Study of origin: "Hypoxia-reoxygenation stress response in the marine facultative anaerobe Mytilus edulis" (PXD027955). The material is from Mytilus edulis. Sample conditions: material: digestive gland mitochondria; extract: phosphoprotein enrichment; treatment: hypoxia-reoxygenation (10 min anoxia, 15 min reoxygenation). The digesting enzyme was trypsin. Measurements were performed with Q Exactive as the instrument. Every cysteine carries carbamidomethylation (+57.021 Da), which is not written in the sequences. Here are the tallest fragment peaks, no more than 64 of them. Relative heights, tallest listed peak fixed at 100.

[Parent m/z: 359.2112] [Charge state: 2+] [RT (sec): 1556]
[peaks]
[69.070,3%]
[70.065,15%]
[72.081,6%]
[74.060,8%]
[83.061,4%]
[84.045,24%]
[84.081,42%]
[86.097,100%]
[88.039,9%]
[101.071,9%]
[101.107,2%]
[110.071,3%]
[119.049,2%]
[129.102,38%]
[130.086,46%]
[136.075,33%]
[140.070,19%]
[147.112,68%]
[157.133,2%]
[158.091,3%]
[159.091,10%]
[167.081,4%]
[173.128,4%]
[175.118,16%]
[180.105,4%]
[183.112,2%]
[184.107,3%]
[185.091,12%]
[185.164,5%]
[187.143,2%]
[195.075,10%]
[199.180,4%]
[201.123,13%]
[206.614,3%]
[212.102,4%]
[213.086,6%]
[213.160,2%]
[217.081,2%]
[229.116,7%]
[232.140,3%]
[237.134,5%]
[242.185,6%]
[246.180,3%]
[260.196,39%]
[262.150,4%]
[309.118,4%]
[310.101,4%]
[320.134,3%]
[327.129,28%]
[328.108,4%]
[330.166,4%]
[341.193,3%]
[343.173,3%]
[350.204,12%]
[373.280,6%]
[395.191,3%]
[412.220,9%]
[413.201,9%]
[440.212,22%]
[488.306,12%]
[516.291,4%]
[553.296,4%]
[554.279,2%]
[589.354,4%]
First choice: TDAGLLK (prob. 25%) / ESAGILK (prob. 15%) / SAADILK (prob. 10%) / AASDLLK (prob. 5%)
The fragments do not clearly separate these candidates.
Precursor neutral mass: 716.408 Da
Peak annotations, assuming the first: {"y1": 147.11, "y2": 260.20, "y3": 373.28, "b2": 217.08, "y1-H2O": 129.10, "y1-NH3": 130.09, "y2-H2O": 242.19, "b4-H2O": 327.13, "b5-H2O": 440.21, "b6-H2O": 553.30, "a1": 74.06, "parent-H2O++": 350.20, "imm K-NH3": 84.08, "imm L/I": 86.10, "imm D": 88.04, "imm K": 101.11}